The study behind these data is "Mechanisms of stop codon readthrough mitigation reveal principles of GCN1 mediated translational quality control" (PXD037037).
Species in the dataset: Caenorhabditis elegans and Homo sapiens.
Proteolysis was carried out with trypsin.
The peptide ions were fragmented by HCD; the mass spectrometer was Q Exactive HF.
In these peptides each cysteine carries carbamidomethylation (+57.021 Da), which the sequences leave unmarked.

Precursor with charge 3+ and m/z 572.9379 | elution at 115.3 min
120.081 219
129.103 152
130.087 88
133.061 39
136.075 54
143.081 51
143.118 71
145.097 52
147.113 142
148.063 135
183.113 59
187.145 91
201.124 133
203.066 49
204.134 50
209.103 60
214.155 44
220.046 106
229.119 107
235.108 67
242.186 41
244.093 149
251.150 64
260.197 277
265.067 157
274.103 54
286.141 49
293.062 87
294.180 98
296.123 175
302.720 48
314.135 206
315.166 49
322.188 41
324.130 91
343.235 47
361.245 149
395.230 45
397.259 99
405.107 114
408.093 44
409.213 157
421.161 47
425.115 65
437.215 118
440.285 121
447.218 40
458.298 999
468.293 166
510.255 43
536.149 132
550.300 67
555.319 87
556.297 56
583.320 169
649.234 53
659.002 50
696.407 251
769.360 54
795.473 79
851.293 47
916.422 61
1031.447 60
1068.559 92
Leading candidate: MCDQ(+0.98)ISDAVLDAHLK - unlikely
Measured neutral mass: 1715.792 Da
Matched peaks: 147.113 is y1 | 260.197 is y2 | 397.259 is y3 | 468.293 is y4 | 583.320 is y5 | 696.407 is y6 | 795.473 is y7 | 536.149 is b4 | 649.234 is b5 | 851.293 is b7 | 129.103 is y1-H2O | 130.087 is y1-NH3 | 242.186 is y2-H2O | 274.103 is internal SDA | 286.141 is internal DAV | 322.188 is internal AHL | 324.130 is internal DAH | 405.107 is internal CDQ(+0.98) | 437.215 is internal LDAH